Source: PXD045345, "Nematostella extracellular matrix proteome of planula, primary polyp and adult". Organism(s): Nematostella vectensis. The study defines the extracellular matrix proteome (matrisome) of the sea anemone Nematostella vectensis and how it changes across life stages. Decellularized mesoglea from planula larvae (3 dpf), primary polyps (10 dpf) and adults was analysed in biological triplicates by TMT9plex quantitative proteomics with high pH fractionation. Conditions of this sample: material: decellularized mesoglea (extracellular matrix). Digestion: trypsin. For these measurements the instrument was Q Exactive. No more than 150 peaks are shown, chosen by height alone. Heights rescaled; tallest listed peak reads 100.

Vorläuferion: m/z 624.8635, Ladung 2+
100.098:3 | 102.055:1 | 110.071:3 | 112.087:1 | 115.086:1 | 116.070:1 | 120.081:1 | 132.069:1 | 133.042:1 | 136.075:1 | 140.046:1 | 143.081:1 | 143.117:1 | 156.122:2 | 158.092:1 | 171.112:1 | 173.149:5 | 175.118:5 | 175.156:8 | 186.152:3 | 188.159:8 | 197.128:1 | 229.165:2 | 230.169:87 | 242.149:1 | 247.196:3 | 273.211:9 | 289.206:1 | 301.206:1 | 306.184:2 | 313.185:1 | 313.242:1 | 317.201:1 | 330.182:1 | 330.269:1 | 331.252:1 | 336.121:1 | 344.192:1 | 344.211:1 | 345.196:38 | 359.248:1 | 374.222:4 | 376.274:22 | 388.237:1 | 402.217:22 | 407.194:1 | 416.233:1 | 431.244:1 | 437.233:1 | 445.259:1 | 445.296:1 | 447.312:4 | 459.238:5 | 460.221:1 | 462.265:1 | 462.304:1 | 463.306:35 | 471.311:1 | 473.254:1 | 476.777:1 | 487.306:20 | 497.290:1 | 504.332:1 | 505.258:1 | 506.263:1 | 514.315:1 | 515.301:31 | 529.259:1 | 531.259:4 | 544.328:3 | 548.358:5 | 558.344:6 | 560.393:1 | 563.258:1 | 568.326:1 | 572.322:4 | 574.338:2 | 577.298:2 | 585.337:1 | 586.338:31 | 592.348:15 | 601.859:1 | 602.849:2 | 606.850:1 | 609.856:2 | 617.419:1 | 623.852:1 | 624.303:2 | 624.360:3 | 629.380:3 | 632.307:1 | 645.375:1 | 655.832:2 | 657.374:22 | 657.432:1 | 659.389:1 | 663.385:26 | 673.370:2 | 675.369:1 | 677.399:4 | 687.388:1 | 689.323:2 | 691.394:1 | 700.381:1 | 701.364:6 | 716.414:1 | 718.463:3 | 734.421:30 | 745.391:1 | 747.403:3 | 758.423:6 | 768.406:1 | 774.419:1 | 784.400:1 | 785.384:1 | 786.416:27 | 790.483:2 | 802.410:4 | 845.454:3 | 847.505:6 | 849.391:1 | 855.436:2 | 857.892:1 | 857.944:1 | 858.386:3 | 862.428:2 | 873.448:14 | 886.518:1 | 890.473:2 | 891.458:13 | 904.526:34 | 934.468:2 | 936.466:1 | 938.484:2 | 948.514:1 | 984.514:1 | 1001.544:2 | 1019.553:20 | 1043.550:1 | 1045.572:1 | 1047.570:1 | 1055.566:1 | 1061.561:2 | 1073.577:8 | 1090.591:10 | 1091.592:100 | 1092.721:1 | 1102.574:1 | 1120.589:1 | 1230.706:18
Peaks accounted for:
ion	m/z
y1 +K(tmt)	376.274
y2 +S	463.306
y3 +E	592.348
y4 +A	663.385
y5 +A	734.421
y6 +L	847.505
y7 +G	904.526
b1 +(tmt)-D	345.196
b2 +G	402.217
b3 +L	515.301
b4 +A	586.338
b5 +A	657.374
b6 +E	786.416
b7 +S	873.448
y1-NH3	359.248
y2-H2O	445.296
y3-H2O	574.338
y4-H2O	645.375
y5-H2O	716.414
y7-H2O	886.518
b3-H2O	497.290
b4-H2O	568.326
b6-H2O	768.406
b7-H2O	855.436
a1	317.201
a2	374.222
a3	487.306
a4	558.344
a5	629.380
a6	758.423
a7	845.454
AA-CO internal	115.086
AA internal	143.081
GL-CO internal	143.117
GL internal	171.112
GLA internal	242.149
GLAA internal	313.185
E immonium	102.055
tag ion	230.169
Shortlist:
1) (tmt)-DGLAAESK(tmt) - 99%
PTMs: a TMT 6/10/11-plex tag on the N-terminus and a TMT 6/10/11-plex tag on K8
Elemental formula: C48[13C]8H95N11[15N]2O18
Calculated monoisotopic mass: 1247.7127 Da
Error: -0.2 ppm
Cleavages seen: 7 of 7
Species: Nematostella vectensis